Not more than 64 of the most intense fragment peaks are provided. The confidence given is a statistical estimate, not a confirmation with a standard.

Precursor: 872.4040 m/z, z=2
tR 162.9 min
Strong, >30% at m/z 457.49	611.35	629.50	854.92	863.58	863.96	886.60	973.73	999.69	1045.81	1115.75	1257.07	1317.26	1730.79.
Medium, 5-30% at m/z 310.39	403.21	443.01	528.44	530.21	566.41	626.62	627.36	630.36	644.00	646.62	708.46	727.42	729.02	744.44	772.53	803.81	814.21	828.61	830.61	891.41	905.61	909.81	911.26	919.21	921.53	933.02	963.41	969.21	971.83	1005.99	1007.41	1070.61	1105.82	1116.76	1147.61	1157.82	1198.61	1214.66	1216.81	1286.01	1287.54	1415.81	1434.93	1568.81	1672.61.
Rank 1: WTQNVDLDIMAFYK 99%
Monoisotopic mass: 1742.8338 Da; Explained intensity: 26%; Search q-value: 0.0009; Species: Desulfonema limicola; Measured neutral mass: 1742.793 Da; Residues the ladder does not order: W1-T2, Q3-N4, L7-D8, I9-M10, Y13-K14
Assigned peaks: 310.39 = y2; 457.49 = y3; 528.44 = y4; 772.53 = y6; 1115.75 = y9; 1214.66 = y10; 729.02 = y12^2; 629.50 = b5; 744.44 = b6; 1216.81 = b10; 1434.93 = b12; 727.42 = b6-NH3; 863.58 = parent-H2O^2; 630.36 = b5 iso1; 1116.76 = y9 iso1

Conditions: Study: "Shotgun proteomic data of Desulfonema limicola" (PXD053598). The biological material was derived from Desulfonema limicola str. Jadebusen. Cell pellets lysed in urea/thiourea buffer, reduced, alkylated, trypsin in-solution digest; 1 µg peptides on nanoRSLC trap plus 25 cm C18 column, 240-min gradient, captive spray ESI positive, amaZon speed ETD ion trap, top-20 MS/MS. The sample: strain: Jadebusen; material: cells; extract: whole-cell urea/thiourea lysate, tryptic in-solution digest (shotgun). The sample was digested using trypsin. Instrument for these spectra: Bruker Daltonics amaZon series. The fragment scans are low resolution (about ±0.5 m/z).